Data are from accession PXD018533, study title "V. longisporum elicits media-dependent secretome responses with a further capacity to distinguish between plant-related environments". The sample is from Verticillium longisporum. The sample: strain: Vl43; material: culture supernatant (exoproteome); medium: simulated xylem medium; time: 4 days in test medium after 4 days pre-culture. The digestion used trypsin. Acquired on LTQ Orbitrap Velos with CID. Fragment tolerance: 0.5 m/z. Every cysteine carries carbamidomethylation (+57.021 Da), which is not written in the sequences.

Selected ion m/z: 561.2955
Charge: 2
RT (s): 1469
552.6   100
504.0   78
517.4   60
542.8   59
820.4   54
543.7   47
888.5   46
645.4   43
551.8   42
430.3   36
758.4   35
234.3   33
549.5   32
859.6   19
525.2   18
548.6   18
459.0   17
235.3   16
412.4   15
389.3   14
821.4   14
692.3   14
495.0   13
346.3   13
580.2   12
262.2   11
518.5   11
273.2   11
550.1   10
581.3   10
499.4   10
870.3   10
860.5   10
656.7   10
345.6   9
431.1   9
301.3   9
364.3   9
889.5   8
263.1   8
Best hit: DFTLKPGESK - 99%
Mods: none
Elemental formula: C50H80N12O17
Theoretical neutral mass: 1120.5764 Da
Precursor mass error: +0.0 ppm
Intensity explained: 50%
Fragment ions: y(2) 234.3, b(3) 364.3, y(8)^2 430.3, y(9)-H2O^2 495.0, y(9)^2 504.0, y(5) 517.4, y(5) iso1 518.5, prec-H2O^2 552.6, y(6) 645.4, y(7) 758.4, y(8) 859.6, y(8) iso1 860.5, b(8) 888.5, b(8) iso1 889.5